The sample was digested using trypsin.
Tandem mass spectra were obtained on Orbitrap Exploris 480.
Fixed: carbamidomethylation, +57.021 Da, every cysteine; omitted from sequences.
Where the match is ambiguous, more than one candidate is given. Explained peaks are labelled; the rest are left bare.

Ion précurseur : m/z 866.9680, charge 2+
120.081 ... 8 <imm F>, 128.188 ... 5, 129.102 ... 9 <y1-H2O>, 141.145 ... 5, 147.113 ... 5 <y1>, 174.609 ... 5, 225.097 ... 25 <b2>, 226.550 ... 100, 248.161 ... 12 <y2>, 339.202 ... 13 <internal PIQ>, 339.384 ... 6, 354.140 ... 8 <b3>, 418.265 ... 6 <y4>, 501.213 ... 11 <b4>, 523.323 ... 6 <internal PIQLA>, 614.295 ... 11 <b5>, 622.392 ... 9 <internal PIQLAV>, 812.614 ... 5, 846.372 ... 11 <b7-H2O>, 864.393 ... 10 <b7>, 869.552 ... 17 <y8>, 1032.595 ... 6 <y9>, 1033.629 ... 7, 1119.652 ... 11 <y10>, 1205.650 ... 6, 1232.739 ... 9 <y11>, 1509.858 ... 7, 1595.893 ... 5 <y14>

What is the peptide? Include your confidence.
HSEFISYPIQLAVTK, very strong, 99%

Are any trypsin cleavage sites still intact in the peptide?
No site was missed.